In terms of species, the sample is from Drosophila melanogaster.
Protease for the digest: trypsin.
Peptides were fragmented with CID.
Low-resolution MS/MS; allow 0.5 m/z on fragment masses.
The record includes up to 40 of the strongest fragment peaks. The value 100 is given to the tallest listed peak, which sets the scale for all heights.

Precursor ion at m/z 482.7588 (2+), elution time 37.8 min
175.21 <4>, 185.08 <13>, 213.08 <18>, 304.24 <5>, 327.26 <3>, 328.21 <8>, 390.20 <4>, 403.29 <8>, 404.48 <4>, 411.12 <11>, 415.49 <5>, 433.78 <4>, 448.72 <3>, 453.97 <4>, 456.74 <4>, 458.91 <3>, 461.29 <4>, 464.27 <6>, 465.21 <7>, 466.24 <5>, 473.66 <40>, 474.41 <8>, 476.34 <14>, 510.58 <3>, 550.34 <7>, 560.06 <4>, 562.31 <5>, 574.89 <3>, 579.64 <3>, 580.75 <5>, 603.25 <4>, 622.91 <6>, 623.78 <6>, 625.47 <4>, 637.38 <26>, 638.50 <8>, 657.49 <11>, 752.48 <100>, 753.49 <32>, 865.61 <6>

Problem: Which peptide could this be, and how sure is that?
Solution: VLDSFVER
Estimated confidence: firm

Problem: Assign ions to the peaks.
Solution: 175.21 = y1, 185.08 = a2, 213.08 = b2, 304.24 = y2, 328.21 = b3, 403.29 = y3, 473.66 = p-H2O²⁺, 550.34 = y4, 562.31 = b5, 637.38 = y5, 638.50 = y5 iso1, 752.48 = y6, 753.49 = y6 iso1, 865.61 = y7

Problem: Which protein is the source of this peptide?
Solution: Structural maintenance of chromosomes protein (SMC3, Q24098), residues 546 to 553; it is shared, with other genes numbering 2.

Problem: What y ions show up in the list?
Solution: y1, y2, y3, y4, y5, y6 and y7.

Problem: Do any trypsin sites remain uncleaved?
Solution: The peptide contains none.